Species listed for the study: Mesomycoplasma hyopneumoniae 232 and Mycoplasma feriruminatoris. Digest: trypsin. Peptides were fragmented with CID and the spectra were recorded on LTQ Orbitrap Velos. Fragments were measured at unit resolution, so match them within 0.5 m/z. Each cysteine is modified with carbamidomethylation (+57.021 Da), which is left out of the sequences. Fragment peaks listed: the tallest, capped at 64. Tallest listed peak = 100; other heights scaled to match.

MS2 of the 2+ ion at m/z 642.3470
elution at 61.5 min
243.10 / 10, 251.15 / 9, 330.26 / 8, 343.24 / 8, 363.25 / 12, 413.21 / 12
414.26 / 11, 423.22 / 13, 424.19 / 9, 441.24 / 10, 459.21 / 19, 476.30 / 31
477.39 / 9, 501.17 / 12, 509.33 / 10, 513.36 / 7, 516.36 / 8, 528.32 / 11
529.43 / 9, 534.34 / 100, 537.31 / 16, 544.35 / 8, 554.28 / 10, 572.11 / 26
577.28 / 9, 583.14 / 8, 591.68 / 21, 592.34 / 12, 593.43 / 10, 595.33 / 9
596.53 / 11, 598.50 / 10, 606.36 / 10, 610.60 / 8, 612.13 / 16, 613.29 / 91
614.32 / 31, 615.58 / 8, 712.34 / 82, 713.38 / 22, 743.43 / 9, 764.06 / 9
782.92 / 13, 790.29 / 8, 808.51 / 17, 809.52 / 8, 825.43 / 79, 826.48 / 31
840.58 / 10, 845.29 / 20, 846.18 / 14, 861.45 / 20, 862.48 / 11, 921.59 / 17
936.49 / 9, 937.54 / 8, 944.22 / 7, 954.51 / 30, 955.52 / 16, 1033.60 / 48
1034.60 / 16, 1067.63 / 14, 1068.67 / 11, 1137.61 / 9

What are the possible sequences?
1. TDLELVHLSEK [99%]

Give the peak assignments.
mz,ion
363.25,y3
476.30,y4
613.29,y5
712.34,y6
825.43,y7
413.21,y7^2
954.51,y8
1067.63,y9
534.34,y9^2
330.26,b3
459.21,b4
808.51,b7
921.59,b8
1137.61,b10
595.33,y5-H2O
936.49,y8-H2O
441.24,b4-H2O
554.28,b5-H2O
790.29,b7-H2O
477.39,y4 iso1
614.32,y5 iso1
713.38,y6 iso1
809.52,b7 iso1
826.48,y7 iso1
955.52,y8 iso1
1068.67,y9 iso1

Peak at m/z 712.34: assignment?
m/z: 712.34 | Ion: y6 | Description: the last 6 residues (VHLSEK), charge 1+

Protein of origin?
Helicase/UvrB N-terminal domain-containing protein (mhp331, Q600X2, Mesomycoplasma hyopneumoniae), residues 219 to 229.

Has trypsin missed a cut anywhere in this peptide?
Zero missed sites.